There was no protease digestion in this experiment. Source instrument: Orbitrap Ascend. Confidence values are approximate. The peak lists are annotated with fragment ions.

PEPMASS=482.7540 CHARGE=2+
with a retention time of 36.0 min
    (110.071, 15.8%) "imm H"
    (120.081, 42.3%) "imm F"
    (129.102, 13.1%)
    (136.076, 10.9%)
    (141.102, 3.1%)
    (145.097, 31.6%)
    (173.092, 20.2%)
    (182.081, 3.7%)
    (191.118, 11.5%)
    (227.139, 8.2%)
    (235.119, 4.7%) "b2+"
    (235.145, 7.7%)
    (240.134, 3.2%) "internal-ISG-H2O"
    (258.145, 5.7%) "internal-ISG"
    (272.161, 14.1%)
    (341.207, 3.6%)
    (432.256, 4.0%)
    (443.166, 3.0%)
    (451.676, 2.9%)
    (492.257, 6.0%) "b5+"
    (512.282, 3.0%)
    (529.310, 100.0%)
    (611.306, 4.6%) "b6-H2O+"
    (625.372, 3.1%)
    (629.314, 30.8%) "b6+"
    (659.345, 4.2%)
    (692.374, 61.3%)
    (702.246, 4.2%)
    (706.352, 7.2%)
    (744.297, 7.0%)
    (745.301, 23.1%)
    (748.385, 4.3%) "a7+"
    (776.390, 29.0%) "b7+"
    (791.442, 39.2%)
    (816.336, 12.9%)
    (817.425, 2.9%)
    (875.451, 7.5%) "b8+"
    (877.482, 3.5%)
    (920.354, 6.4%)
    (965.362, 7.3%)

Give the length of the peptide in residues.
Its length is 9 residues.

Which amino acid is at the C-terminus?
Alanine (A)

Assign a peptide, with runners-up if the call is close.
HPISGHFVA
Confidence: fairly confident

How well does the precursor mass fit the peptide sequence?
The calculated value is m/z 482.7536, and the resulting error is +0.8 ppm.